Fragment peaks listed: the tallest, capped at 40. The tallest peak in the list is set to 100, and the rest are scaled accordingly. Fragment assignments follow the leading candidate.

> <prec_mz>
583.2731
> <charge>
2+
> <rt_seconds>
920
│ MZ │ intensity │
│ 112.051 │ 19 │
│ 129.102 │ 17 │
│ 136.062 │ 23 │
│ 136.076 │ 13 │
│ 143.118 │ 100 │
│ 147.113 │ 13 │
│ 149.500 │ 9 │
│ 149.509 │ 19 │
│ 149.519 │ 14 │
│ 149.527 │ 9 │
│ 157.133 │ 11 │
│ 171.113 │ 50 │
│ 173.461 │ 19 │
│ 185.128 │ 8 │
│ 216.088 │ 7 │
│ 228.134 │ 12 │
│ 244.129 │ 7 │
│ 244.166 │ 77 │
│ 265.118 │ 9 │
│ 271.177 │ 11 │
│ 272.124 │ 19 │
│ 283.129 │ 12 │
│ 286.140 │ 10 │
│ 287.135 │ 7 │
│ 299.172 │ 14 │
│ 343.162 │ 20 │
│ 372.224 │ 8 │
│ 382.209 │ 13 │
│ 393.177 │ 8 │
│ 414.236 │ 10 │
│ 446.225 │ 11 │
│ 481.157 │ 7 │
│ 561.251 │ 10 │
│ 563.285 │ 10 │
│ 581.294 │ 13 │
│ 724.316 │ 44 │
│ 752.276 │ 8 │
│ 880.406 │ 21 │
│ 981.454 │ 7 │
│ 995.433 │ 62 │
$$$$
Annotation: y1+ +K = 147.113, y2+ +P = 244.166, y4+ +SD = 446.225, y5+ +D = 561.251, y6+ +Y = 724.316, y8+ +GV = 880.406, y9+ +D = 995.433, b2+ +AV = 171.113, b3+ +D = 286.140, b4+ +G = 343.162, y1-H2O+ = 129.102, y5-H2O++ = 272.124, a2+ = 143.118, int. YDSD = 481.157, Imm-Y = 136.076
ID: AVDGVYDSDPK
Assignment confidence: 0.99
Modifications: none | Elemental formula: C50H76N12O20 | Calculated mass: 1164.5299 Da | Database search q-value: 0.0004

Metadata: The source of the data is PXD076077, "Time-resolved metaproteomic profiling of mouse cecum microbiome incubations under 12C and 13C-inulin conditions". The protein sample was treated with trypsin for digestion. Instrument: Orbitrap Fusion, HCD.